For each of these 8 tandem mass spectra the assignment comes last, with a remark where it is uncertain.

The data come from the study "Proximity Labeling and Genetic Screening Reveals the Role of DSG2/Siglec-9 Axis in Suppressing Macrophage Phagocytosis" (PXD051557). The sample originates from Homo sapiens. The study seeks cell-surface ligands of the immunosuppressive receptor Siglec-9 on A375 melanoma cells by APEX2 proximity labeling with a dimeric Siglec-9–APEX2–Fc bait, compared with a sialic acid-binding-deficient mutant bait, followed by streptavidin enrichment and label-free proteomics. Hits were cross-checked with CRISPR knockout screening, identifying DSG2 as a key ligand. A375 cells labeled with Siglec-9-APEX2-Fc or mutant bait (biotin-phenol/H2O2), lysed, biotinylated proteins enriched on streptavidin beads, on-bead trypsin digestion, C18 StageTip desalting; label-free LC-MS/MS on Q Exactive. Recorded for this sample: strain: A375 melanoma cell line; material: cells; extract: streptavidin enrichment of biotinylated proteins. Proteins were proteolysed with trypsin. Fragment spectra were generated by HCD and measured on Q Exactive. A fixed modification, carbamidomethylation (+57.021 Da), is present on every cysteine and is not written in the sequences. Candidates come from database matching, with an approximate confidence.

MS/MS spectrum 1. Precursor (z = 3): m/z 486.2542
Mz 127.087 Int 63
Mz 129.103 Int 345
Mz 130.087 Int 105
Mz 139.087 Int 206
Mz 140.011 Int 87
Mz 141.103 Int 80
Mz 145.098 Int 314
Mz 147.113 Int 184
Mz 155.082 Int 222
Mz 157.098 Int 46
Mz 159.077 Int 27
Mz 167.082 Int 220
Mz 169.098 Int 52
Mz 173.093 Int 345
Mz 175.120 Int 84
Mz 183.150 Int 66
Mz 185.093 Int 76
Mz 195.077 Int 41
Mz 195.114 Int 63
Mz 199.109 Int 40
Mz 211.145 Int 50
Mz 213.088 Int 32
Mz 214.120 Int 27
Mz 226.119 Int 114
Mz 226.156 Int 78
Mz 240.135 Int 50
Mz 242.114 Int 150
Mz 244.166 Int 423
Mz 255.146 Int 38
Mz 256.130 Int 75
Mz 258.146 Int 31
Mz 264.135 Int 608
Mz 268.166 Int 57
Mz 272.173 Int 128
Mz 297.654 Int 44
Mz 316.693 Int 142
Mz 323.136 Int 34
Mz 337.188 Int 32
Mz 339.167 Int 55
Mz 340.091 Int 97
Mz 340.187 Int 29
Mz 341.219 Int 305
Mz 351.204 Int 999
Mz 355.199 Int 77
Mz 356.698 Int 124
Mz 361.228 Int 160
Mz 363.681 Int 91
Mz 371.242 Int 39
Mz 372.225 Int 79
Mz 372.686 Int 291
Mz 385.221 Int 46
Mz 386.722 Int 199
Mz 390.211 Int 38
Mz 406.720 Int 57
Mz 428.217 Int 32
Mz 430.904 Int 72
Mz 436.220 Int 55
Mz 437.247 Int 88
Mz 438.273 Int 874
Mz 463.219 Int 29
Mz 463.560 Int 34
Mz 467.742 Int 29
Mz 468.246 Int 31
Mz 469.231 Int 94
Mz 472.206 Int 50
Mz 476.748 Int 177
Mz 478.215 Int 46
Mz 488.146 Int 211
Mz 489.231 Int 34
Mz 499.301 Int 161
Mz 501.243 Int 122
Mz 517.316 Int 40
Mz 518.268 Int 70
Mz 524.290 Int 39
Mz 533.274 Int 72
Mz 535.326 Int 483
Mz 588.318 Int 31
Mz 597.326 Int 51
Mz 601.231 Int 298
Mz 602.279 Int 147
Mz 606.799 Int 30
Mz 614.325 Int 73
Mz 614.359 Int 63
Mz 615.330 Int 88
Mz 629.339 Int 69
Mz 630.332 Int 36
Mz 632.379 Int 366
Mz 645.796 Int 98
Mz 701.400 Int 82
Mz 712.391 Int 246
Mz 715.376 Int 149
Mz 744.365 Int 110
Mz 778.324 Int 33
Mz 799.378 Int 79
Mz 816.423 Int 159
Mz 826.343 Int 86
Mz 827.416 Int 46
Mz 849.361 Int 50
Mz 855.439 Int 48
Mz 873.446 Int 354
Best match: RSEQKDPLEEPK picked at isotope +1
ID confidence: 99%
Other possibilities: none
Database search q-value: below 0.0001
Organism: Homo sapiens
Ions assigned: y1-H2O 129.103 | y1-NH3 130.087 | y1 147.113 | y2-H2O 226.156 | y2 244.166 | y3-H2O 355.199 | y6 2+ 356.698 | b6-H2O 2+ 363.681 | b6 2+ 372.686 | b4 501.243 | b9-H2O 2+ 533.274 | y5-H2O 597.326 | b10 2+ 606.799 | y5 615.330 | b5 629.339 | y6 712.391 | b6 744.365 | y7 827.416

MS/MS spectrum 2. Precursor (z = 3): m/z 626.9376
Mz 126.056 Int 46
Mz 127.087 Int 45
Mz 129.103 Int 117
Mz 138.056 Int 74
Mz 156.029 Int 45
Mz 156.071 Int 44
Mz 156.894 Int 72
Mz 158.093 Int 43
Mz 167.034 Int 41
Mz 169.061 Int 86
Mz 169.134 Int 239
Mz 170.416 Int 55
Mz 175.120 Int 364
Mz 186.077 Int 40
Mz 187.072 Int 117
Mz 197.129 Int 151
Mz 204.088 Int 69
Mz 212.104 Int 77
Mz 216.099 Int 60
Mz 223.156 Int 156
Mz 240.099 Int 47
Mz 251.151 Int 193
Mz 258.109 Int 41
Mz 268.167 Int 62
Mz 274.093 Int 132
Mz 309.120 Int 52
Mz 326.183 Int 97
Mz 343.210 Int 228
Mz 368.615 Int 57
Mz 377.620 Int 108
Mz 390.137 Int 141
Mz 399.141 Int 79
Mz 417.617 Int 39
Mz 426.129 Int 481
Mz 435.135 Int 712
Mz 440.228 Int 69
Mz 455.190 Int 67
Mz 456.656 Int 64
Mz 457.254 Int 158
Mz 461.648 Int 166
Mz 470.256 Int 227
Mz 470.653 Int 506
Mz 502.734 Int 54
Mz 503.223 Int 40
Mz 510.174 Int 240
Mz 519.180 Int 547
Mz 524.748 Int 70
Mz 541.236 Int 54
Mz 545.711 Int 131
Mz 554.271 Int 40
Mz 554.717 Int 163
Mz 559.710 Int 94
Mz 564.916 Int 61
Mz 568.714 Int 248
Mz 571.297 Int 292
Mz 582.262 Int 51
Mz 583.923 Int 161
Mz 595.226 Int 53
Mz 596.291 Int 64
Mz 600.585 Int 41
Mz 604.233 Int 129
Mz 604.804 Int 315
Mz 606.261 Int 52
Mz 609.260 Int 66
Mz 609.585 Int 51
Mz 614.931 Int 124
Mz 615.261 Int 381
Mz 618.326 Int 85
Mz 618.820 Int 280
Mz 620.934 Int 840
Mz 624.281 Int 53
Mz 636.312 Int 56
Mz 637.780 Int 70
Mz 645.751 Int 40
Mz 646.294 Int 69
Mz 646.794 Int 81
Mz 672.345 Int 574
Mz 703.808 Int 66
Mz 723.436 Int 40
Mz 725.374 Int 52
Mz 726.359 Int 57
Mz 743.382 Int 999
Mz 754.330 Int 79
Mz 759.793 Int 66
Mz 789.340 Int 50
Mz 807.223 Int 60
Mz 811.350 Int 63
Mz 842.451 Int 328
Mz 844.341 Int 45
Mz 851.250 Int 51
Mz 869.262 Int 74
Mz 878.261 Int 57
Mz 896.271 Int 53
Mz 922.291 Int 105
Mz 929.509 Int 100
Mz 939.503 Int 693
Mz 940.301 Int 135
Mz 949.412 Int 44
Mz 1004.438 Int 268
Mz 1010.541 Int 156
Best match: no peptide assigned

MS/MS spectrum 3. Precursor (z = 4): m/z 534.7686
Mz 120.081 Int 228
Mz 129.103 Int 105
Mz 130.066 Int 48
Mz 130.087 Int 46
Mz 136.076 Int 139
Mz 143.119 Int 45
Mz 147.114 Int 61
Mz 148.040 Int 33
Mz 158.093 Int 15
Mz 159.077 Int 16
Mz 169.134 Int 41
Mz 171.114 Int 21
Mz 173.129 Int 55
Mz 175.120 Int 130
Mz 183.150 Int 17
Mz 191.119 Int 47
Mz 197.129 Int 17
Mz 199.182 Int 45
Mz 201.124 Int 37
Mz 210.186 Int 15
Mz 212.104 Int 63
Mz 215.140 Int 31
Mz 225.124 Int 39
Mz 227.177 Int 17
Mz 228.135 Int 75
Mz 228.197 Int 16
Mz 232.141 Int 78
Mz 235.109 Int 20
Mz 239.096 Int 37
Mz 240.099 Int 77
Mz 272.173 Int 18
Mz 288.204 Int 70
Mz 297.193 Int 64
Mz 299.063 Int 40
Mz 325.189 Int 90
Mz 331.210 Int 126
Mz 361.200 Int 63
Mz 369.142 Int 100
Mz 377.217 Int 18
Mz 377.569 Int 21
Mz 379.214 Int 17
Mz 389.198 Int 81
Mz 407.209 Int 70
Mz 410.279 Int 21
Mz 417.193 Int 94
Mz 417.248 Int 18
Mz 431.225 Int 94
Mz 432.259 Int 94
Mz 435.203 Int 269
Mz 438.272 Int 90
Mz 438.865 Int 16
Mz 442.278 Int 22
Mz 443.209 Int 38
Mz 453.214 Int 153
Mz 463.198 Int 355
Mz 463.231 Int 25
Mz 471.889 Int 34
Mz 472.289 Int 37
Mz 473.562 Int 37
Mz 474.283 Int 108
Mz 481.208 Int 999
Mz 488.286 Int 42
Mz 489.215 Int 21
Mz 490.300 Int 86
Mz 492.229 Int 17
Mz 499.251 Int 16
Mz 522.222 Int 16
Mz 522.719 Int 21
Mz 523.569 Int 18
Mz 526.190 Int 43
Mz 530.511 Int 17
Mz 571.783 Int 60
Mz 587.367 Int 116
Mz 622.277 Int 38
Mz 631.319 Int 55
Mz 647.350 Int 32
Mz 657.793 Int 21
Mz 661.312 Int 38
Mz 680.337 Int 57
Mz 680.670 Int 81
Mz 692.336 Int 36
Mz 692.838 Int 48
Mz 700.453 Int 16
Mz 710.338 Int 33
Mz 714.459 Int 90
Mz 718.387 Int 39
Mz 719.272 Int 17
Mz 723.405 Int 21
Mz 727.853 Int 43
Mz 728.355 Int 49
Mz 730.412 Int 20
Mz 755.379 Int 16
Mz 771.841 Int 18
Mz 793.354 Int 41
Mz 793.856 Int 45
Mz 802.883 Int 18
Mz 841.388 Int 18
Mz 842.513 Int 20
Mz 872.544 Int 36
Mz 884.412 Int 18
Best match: PGGLLLGDVAPNFEANTTVGR + a potassium ion in place of a proton (+37.956 Da) (site open)
ID confidence: 90%
Other possibilities: none
Organism: Homo sapiens
Ions assigned: Imm-F 120.081 | y1-NH3 158.093 | y1 175.120 | b3 212.104 | y2 232.141 | a4 297.193 | b4 325.189 | y3 331.210 | a5 410.279 | y4 432.259 | b5 438.272 | precursor-NH3 4+ 530.511 | y11 2+ 622.277 | y6 647.350 | y12 2+ 657.793 | y7 718.387 | b8 723.405 | y15 2+ 793.354 | y15 2+ isotope 793.856 | y16-NH3 2+ 841.388

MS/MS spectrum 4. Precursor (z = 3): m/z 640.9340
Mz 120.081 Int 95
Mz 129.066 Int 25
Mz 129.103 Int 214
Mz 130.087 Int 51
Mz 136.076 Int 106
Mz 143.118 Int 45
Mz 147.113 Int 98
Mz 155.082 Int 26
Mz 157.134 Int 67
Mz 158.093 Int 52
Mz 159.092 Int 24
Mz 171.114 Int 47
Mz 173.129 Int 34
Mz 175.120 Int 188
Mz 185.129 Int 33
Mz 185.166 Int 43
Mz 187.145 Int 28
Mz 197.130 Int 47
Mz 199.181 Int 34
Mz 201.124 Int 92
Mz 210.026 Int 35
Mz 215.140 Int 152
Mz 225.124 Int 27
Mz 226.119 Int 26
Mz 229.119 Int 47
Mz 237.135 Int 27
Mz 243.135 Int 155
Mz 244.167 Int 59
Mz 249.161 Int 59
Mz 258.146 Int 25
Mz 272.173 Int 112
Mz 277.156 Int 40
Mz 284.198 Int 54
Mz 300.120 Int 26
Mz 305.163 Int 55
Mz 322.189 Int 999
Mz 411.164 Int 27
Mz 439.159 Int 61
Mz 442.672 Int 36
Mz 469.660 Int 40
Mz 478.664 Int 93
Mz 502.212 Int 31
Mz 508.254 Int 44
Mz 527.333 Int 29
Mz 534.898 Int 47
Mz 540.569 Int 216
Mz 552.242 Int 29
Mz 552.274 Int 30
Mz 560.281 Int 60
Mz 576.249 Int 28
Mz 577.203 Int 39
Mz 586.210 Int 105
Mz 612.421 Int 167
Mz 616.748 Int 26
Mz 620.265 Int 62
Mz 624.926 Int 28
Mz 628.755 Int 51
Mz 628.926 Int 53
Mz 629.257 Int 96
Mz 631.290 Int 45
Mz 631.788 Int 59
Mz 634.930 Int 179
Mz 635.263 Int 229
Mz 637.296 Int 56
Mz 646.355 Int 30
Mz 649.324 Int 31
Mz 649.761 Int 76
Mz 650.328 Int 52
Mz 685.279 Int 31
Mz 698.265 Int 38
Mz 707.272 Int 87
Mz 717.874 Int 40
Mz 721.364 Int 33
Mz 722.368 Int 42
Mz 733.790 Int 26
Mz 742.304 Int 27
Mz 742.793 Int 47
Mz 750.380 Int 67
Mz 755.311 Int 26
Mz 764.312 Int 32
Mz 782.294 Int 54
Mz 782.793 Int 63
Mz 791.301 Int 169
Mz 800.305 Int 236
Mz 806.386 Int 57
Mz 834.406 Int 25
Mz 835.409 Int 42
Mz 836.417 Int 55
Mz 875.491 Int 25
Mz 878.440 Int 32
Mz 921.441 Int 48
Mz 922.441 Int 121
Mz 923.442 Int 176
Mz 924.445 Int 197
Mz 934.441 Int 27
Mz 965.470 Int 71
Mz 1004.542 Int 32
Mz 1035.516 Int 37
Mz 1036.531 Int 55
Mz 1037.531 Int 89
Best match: S[+79.9663]GDHLHNDSQIEADFR
ID confidence: 65%
Other possibilities: none
Ions assigned: Imm-F 120.081 | y1-NH3 158.093 | y1 175.120 | internal IE-CO 215.140 | internal IE-H2O 225.124 | internal IE 243.135 | y2-NH3 305.163 | y2 322.189 | b8-H2O 2+ 469.660 | b8 2+ 478.664 | y4 508.254 | b10-H2O 2+ 577.203 | b10 2+ 586.210 | y5-NH3 620.265 | precursor-H2O 3+ 634.930 | precursor-NH3 3+ 635.263 | y5 637.296 | b12-H2O 2+ 698.265 | b12 2+ 707.272 | b13-H2O 2+ 733.790 | b13 2+ 742.793 | y6 750.380 | b14-H2O 2+ 791.301 | b14 2+ 800.305 | y7 878.440 | y8 965.470

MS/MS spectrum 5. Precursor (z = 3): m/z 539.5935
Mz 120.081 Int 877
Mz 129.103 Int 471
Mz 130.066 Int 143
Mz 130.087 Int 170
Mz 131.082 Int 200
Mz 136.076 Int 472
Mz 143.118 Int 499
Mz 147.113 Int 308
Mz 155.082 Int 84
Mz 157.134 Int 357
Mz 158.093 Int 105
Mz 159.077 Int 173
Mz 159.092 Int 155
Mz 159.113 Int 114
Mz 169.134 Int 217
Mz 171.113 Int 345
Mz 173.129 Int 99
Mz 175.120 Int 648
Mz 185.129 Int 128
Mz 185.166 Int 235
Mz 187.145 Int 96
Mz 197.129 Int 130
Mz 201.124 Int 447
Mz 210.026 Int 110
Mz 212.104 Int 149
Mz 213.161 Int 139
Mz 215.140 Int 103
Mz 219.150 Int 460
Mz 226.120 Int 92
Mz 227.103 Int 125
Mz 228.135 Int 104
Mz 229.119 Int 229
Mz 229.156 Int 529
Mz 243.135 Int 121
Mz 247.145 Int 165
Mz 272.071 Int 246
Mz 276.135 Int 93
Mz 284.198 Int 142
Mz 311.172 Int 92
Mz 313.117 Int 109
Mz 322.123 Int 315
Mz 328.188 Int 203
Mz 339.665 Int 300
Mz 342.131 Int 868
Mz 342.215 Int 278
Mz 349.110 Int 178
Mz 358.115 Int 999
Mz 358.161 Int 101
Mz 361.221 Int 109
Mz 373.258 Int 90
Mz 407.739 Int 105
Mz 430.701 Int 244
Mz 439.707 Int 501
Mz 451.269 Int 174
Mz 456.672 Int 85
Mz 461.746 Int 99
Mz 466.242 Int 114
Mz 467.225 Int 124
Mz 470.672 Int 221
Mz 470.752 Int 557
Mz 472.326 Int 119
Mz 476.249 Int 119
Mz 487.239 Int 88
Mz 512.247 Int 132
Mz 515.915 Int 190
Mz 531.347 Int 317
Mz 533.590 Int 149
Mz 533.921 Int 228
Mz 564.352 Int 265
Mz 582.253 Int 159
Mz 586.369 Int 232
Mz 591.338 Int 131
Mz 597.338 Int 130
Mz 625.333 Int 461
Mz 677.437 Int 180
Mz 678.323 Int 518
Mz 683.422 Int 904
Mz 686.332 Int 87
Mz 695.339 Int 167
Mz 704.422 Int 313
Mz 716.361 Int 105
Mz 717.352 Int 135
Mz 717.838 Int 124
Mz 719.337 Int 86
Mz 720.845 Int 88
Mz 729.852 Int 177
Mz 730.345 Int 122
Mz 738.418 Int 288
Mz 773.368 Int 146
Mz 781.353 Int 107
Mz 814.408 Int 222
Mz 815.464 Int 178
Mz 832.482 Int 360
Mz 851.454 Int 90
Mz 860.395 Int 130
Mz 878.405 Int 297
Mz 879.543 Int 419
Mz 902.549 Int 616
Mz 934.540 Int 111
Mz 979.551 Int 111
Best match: ASSSAGTDPQLLLYR with a calcium ion in place of two protons (+37.947 Da); the site is not settled
ID confidence: 75%
Other possibilities: none
Ions assigned: a2 131.082 | Imm-Y 136.076 | y1-NH3 158.093 | b2 159.077 | y1 175.120 | y3 451.269 | y14 3+ 515.915 | precursor-H2O 3+ 533.590 | precursor-NH3 3+ 533.921 | y4 564.352 | y5 677.437 | y12 2+ 686.332 | y13-H2O 2+ 720.845 | y13 2+ 729.852 | y14 2+ 773.368 | y7 902.549

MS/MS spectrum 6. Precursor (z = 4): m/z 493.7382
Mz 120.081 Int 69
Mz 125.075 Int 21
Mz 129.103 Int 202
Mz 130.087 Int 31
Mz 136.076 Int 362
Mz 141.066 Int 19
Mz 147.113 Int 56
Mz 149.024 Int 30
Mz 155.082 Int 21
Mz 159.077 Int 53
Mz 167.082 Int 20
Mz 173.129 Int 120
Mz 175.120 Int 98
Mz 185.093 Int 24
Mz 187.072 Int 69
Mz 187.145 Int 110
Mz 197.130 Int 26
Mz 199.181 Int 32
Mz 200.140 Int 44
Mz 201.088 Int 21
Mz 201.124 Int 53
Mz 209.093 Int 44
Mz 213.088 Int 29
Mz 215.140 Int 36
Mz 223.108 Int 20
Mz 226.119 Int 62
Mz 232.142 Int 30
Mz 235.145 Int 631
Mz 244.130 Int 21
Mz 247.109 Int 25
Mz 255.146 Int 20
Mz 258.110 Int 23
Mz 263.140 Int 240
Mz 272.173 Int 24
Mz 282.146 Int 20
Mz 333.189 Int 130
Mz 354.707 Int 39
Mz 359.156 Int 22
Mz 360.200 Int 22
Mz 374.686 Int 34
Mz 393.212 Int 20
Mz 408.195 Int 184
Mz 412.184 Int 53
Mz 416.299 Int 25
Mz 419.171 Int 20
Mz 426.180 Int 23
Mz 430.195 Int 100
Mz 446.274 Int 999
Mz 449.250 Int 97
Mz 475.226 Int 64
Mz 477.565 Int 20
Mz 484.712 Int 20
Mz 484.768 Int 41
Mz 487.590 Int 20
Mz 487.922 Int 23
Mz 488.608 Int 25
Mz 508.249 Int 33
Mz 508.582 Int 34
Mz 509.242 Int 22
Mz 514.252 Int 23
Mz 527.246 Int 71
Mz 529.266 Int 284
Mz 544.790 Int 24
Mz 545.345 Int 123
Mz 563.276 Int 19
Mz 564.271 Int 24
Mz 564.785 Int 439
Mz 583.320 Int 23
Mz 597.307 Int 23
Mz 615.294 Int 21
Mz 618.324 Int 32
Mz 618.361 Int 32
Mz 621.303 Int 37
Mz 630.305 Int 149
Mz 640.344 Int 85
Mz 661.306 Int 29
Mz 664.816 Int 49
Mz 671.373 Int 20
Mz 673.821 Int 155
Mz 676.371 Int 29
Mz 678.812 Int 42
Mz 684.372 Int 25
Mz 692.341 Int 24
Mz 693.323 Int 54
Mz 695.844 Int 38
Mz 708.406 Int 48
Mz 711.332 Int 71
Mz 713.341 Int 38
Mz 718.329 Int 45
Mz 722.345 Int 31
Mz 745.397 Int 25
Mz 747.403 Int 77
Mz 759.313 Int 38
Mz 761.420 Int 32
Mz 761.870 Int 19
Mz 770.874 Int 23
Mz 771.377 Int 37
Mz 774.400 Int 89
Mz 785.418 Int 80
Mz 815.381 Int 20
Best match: ADKDPPSMACTRPPSSPR picked at isotope +2
ID confidence: 99%
Other possibilities: none
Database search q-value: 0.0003
Organism: Homo sapiens
Ions assigned: a2 159.077 | y1 175.120 | b2 187.072 | y2-NH3 255.146 | y2 272.173 | internal PPS 282.146 | internal DKD 359.156 | b4-H2O 412.184 | b4 430.195 | y8 2+ 449.250 | b5-H2O 509.242 | y14 3+ 514.252 | b5 527.246 | y9 2+ 529.266 | y10 2+ 564.785 | y11-H2O 2+ 621.303 | y11 2+ 630.305 | y6 640.344 | y12-H2O 2+ 664.816 | y12 2+ 673.821 | b7-H2O 693.323 | b7 711.332 | y13-H2O 2+ 713.341 | y13 2+ 722.345 | y14-H2O 2+ 761.870 | y14 2+ 770.874 | y14 2+ isotope 771.377

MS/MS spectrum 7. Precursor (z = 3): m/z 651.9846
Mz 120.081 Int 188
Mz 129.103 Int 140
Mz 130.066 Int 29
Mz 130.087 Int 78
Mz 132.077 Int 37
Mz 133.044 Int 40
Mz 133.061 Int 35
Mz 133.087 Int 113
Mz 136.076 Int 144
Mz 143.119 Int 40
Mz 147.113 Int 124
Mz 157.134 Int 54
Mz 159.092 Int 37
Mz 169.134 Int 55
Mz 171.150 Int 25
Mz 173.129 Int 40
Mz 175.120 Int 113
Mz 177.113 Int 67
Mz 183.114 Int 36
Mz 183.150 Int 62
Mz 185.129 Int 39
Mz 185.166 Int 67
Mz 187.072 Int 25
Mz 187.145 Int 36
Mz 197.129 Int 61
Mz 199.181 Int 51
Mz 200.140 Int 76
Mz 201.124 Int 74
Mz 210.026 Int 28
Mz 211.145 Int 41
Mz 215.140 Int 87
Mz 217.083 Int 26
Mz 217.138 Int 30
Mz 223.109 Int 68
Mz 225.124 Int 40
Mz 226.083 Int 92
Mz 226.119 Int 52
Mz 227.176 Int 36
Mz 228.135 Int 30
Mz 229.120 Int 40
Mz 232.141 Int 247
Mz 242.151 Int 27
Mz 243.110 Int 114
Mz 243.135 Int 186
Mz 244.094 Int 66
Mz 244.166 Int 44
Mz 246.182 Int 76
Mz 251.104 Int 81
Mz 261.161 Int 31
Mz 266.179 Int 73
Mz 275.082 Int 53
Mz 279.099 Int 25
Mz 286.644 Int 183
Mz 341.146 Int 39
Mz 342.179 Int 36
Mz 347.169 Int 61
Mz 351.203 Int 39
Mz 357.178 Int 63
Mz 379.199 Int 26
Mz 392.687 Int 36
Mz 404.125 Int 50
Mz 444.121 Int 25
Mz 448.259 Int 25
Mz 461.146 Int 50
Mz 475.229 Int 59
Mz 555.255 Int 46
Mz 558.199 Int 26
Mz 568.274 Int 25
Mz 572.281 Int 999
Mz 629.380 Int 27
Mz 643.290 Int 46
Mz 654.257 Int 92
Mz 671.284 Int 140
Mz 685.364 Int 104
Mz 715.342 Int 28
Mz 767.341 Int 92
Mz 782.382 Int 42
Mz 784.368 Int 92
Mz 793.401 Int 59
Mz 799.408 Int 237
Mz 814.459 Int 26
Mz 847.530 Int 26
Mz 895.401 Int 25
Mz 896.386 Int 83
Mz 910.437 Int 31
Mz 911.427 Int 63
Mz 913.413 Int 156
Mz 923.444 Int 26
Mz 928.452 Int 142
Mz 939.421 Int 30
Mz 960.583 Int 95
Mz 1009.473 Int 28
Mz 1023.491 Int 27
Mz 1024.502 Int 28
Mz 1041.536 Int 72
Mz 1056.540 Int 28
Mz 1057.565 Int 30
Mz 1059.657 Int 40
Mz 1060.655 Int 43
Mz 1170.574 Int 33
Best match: CNEGPILELENLPQN[+0.9840]GR
ID confidence: 99%
Other possibilities: none
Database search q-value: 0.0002
Organism: Homo sapiens
Ions assigned: a1 133.044 | y1 175.120 | internal PI-CO 183.150 | internal EG 187.072 | internal IL-CO 199.181 | internal NL-CO 200.140 | internal PI 211.145 | internal LE-CO 215.140 | internal LE-H2O 225.124 | internal NE-H2O 226.083 | internal PQ 226.119 | internal IL 227.176 | internal NL 228.135 | y2 232.141 | internal LE 243.135 | internal NE 244.094 | b2 275.082 | y5 2+ 286.644 | internal PQN[+0.9840] 341.146 | y3 347.169 | internal LEN 357.178 | b3 404.125 | b4-NH3 444.121 | b4 461.146 | y4 475.229 | y5-NH3 555.255 | b5 558.199 | y5 572.281 | a6 643.290 | b6-NH3 654.257 | b6 671.284 | y6 685.364 | b7-NH3 767.341 | y7-NH3 782.382 | b7 784.368 | y7 799.408 | b8-H2O 895.401 | b8-NH3 896.386 | y8-H2O 910.437 | y8-NH3 911.427 | b8 913.413 | y8 928.452 | b9-NH3 1009.473 | y9-NH3 1024.502 | y9 1041.536 | y10 1170.574

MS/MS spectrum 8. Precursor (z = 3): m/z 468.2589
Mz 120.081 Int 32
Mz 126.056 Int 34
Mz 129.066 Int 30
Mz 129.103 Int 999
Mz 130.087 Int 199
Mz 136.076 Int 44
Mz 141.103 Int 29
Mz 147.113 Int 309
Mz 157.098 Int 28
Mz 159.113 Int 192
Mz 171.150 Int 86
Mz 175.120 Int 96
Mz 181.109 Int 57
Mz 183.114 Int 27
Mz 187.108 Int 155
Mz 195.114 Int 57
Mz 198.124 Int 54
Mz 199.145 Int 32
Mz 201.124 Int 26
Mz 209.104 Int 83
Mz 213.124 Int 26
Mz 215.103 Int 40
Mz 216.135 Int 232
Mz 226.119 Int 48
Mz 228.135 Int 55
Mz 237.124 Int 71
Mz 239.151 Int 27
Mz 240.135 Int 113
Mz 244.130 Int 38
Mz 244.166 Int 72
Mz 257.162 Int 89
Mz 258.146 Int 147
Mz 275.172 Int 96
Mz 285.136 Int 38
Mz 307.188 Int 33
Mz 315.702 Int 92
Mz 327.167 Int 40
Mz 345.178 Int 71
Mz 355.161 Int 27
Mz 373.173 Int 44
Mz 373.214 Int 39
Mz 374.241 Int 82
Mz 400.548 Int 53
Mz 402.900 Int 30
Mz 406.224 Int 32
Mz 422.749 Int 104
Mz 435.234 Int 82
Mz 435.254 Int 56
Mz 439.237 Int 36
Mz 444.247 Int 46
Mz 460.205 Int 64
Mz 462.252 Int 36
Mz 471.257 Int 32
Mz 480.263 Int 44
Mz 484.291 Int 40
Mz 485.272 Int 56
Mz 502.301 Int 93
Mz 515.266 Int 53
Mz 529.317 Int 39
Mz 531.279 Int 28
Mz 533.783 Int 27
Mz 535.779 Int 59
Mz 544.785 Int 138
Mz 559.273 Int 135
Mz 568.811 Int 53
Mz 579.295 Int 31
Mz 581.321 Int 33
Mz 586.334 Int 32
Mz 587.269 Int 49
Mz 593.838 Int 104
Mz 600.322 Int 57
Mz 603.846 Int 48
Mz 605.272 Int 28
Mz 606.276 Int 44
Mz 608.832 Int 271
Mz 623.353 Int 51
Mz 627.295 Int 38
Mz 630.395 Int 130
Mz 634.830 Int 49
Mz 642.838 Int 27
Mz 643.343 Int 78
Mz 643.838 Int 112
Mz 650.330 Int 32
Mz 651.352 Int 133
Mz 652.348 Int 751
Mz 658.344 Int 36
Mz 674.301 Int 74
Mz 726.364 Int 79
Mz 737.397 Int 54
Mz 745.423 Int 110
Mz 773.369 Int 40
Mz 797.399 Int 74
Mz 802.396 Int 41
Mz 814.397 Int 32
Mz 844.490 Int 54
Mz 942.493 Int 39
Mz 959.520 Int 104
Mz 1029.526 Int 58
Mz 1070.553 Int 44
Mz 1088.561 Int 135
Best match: VSEKKDQALEQK
ID confidence: 55%
Other possibilities: none
Ions assigned: y1-H2O 129.103 | y1-NH3 130.087 | y1 147.113 | a2 159.113 | b2 187.108 | y2-H2O 257.162 | y2-NH3 258.146 | y2 275.172 | internal SEK-H2O 327.167 | internal SEK 345.178 | y10 3+ 406.224 | y11 3+ 435.234 | b4 444.247 | precursor-H2O 3+ 462.252 | y8-H2O 2+ 471.257 | y8 2+ 480.263 | y10-NH3 2+ 600.322 | y10 2+ 608.832 | y11-H2O 2+ 643.343 | y11-NH3 2+ 643.838 | y11 2+ 652.348 | y7-NH3 814.397 | y8-NH3 942.493 | y8 959.520